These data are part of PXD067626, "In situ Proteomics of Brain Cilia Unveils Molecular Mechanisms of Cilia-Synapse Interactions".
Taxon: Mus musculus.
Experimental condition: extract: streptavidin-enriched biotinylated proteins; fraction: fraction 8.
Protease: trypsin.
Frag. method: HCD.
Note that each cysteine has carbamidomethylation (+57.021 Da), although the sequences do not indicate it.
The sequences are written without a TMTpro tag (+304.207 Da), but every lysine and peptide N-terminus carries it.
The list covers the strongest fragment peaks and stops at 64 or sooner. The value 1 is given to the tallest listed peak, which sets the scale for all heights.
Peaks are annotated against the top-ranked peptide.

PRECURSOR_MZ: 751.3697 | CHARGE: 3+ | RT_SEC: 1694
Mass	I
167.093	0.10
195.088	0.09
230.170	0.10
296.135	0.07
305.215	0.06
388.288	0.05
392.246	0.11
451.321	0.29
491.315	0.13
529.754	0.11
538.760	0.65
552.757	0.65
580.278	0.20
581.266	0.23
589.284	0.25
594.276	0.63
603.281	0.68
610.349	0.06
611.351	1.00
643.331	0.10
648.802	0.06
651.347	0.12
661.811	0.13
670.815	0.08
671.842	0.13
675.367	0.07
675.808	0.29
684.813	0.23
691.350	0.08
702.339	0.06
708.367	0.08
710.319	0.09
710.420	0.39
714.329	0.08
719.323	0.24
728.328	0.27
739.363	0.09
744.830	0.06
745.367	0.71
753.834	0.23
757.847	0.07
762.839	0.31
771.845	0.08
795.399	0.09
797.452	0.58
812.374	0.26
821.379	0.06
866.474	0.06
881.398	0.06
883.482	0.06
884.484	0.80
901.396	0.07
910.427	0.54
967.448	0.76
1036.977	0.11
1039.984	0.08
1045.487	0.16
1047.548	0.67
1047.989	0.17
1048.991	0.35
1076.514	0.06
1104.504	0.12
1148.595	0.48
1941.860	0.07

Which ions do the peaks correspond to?
611.351: y2 | 884.484: y5 | 967.448: b7 | 745.367: precursor-H2O+++ | 603.281: b9++ | 1047.548: y6 | 552.757: b8++ | 594.276: b9-H2O++ | 797.452: y4 | 910.427: b6 | 1148.595: y7 | 710.420: y3 | 762.839: b12-H2O++ | 451.321: y1 | 675.808: b10-H2O++ | 728.328: b11++ | 812.374: b13-H2O++ | 719.323: b11-H2O++ | 684.813: b10++ | 491.315: b2 | 671.842: y9++ | 1104.504: b8 | 651.347: b3 | 392.246: b1 | 643.331: y8++ | 167.093: int. GH-CO | 795.399: b5 | 195.088: int. GH | 771.845: b12++ | 708.367: b4 | 901.396: b14++ | 296.135: int. GHT | 881.398: y13++ | 305.215: cleaved tag | 821.379: b13++ | 866.474: y5-H2O | 1076.514: a8

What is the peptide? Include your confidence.
SVCGSDGHTYSSVCK
Confidence in the match: almost certain, 99%

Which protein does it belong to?
Testican-2 (Spock2, Q9ER58), residues 146 to 160.

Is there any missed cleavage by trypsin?
None.

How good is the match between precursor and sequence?
Since the calculated m/z is 751.3692, the error works out to +0.6 ppm.

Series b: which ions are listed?
b1, b2, b3, b4, b5, b6, b7, b8, b9, b10, b11, b12, b13 and b14.